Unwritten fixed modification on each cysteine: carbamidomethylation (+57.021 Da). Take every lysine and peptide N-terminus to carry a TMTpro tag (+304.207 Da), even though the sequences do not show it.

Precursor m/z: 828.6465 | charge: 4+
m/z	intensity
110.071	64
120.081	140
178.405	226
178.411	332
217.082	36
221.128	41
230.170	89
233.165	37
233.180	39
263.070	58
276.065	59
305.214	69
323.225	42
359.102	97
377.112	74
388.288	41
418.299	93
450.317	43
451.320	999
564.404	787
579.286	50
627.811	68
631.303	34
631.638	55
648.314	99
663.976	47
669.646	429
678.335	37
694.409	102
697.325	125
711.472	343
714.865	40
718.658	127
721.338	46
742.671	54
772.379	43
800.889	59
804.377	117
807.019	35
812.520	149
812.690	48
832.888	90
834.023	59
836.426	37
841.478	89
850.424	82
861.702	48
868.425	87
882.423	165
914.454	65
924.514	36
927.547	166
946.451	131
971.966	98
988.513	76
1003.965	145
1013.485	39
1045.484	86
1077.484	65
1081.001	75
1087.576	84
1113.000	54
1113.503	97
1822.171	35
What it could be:
#1 LFEFM[Oxidation]HETHDGVQDM[Oxidation]ACDTFIK (0.99)
Modifications: oxidation on M5 and oxidation on M15
Formula: C133[13C]14H221N31[15N]4O45S3
Share of listed intensity explained: 70%
From protein: Exportin-1 (XPO1, O14980)
Organism: Homo sapiens
Order taken from the database: F2-E3, H6-E7, H9-D10
Assignments:
110.07 immonium H
120.08 immonium F
217.08 internal DT
263.07 internal DM[Oxidation]
276.07 internal CD
305.21 whole tag
359.10 internal CDT-H2O
377.11 internal CDT
418.30 b1+
451.32 y1+
564.40 y2+
627.81 b7++
631.30 b13+++
631.64 b13+++ 13C
669.65 b14+++
678.34 b8++
694.41 b3+
711.47 y3+
718.66 b15+++
804.38 b10++
812.52 y4+
832.89 b11++
834.02 b18+++
841.48 b4+
882.42 b12++
924.51 b5-CH4SO+
927.55 y5+
946.45 b13++
988.51 b5+
1003.97 b14++
1077.48 b15++
1087.58 y6+
1113.00 b16++
1113.50 b16++ 13C

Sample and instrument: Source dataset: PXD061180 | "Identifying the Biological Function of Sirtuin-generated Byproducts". The analysed material came from Homo sapiens. Sample conditions: strain: HCT116; material: cell lysate; extract: soluble fraction after 48-58 °C heat gradient; multiplexed treatments: water control, O-acetyl-ADP-ribose, ADP-ribose, nicotinamide, NAD, AMP (1 mM each). Protein digestion was performed with trypsin. MS/MS on Orbitrap Fusion Lumos, fragmentation by HCD.